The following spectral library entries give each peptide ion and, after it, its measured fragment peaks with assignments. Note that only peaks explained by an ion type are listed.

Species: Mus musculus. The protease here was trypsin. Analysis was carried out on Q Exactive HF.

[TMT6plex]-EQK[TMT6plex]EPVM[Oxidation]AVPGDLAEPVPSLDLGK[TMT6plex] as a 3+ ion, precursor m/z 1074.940
    [169.13 10] int(PV-CO)
    [185.09 9] int(PS)
    [197.13 6] int(PV)
    [230.17 52] intact tag
    [270.11 38] int(PGD)
    [331.22 7] a1
    [359.21 8] b1
    [376.28 28] y1
    [383.19 13] int(PGDL)
    [413.20 16] int(PSLD)
    [433.30 38] y2
    [454.23 11] int(PGDLA)
    [479.79 6] y7^2+
    [487.29 19] b4^2+
    [535.82 11] b5^2+
    [546.38 48] y3
    [583.27 12] int(PGDLAE)
    [585.35 40] b6^2+
    [658.87 46] b7^2+
    [661.41 23] y4
    [694.39 38] b8^2+
    [743.92 22] b9^2+
    [774.49 12] y5
    [844.54 7] b3
    [861.52 11] y6
    [878.47 6] b12^2+
    [940.57 5] y7-H2O
    [945.58 10] a4
    [958.58 100] y7
    [973.57 28] b4
    [1141.71 9] a6
    [1154.70 36] y9
    [1169.70 9] b6
    [1252.73 6] b7-CH4SO
    [1323.77 13] b8-CH4SO
    [1422.84 9] b9-CH4SO
Estimated confidence: confident, 99%

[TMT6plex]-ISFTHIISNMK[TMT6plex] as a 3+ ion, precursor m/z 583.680
    [110.07 100] immonium H
    [120.08 48] immonium F
    [230.17 97] intact tag
    [315.26 9] a1
    [343.25 15] b1
    [376.28 64] y1
    [408.23 9] b5^2+
    [430.29 9] b2
    [507.32 11] y2
    [549.36 6] a3
    [577.36 19] b3
    [621.36 5] y3
    [650.41 9] a4
    [660.39 17] b4-H2O
    [678.40 47] b4
    [708.39 17] y4
    [787.46 6] a5
    [815.46 8] b5
    [821.48 12] y5
Estimated confidence: confident, 99%

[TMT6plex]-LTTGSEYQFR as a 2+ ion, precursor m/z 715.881
    [101.07 7] immonium Q
    [102.06 6] immonium E
    [112.09 7] immonium R-NH3
    [120.08 19] immonium F
    [136.08 39] immonium Y
    [158.09 23] y1-NH3
    [175.12 33] y1
    [199.07 3] int(SE-H2O)
    [217.08 2] int(SE)
    [230.17 100] intact tag
    [256.09 2] int(GSE-H2O)
    [274.10 3] int(GSE)
    [292.13 10] int(YQ)
    [305.16 12] y2-NH3
    [315.26 20] a1
    [322.19 6] y2
    [343.25 21] b1
    [433.22 4] y3-NH3
    [444.30 8] b2
    [450.25 3] y3
    [545.35 6] b3
    [602.37 11] b4
    [613.31 20] y4
    [661.41 7] a5
    [671.40 8] b5-H2O
    [689.40 18] b5
    [790.45 13] a6
    [800.44 4] b6-H2O
    [818.45 34] b6
    [886.41 6] y7
    [953.52 6] a7
    [981.51 9] b7
    [987.46 8] y8
    [1088.50 17] y9
    [1109.56 4] b8
Estimated confidence: confident, 99%

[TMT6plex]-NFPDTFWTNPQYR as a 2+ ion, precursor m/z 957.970
    [101.07 4] immonium Q
    [120.08 13] immonium F
    [136.08 9] immonium Y
    [158.09 6] y1-NH3
    [159.09 8] immonium W
    [175.12 21] y1
    [230.17 100] intact tag
    [314.13 4] int(PDT)
    [316.22 14] a1
    [321.16 4] y2-NH3
    [344.21 50] b1
    [389.18 4] int(PQY)
    [463.29 20] a2
    [491.28 15] b2
    [546.27 10] y4-NH3
    [563.30 10] y4
    [660.31 5] y5-NH3
    [703.36 12] b4
    [778.38 4] y6
    [804.41 6] b5
    [923.48 5] a6
    [951.48 8] b6
    [1212.58 12] y9
    [1424.66 7] y11
Estimated confidence: confident, 99%